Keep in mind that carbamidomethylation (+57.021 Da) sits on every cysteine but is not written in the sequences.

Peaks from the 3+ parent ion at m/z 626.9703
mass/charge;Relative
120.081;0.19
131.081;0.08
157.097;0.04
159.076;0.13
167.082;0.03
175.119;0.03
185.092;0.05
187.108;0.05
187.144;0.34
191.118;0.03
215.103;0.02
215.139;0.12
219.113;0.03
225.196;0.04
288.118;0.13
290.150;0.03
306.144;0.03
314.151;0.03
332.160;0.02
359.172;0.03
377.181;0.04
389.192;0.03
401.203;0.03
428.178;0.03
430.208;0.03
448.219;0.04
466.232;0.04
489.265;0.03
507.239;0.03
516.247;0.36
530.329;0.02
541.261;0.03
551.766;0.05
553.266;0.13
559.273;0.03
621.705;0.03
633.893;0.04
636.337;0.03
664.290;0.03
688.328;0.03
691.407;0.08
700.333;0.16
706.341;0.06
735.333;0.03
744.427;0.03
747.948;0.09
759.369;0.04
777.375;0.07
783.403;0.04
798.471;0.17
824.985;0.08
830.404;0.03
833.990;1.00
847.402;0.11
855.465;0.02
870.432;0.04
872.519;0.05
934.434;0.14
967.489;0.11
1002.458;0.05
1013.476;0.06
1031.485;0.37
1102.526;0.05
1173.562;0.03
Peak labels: y(4) = 466.232, y(5) +S = 553.266, y(6) +F = 700.333, y(7) +F = 847.402, y(8) +S = 934.434, y(9) +P = 1031.485, y(9)^2+ = 516.247, y(10) +A = 1102.526, y(10)^2+ = 551.766, y(11) +A = 1173.562, b(2) +SA = 159.076, b(3) +E = 288.118, b(4) +I = 401.203, b(6) +SA = 559.273, b(7) +F = 706.341, b(8) +A = 777.375, y(3)-H2O = 377.181, y(4)-H2O = 448.219, y(5)-CH4SO = 489.265, y(6)-CH4SO = 636.337, y(7)-CH4SO = 783.403, y(8)-CH4SO = 870.432, y(9)-CH4SO = 967.489, y(9)-H2O = 1013.476, y(9)-H2O^2+ = 507.239, b(6)-H2O = 541.261, b(7)-H2O = 688.328, b(8)-H2O = 759.369, b(9)-H2O = 830.404, a(2) = 131.081, PS-CO internal = 157.097, PS-H2O internal = 167.082, PS internal = 185.092, AF-CO internal = 191.118, AF internal = 219.113, AFA internal = 290.150, SAF internal = 306.144, PSF-H2O internal = 314.151, PSF internal = 332.160, Imm-F = 120.081
Ranking:
#1 SAEISAFAAPSFFSAM[Oxidation]TK	99%
Calculated mass: 1877.8870 Da
Mass error: +1.1 ppm
Share of listed intensity explained: 55%
Bonds covered: 12 of 17
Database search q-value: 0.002
From protein: Condensin complex subunit 1 (dpy-28, Q9U2M1)
Location: 1156-1173
Observed mass: 1877.889 Da

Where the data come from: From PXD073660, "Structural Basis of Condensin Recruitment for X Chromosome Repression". Derived from Caenorhabditis elegans. Experimental condition: treatment: BS3 cross-linking; dose: 0.5 mM BS3; extract: in-gel trypsin digest of cross-linked bands. Peptides were generated by digestion with trypsin. Mass spectrometer used: Orbitrap Ascend.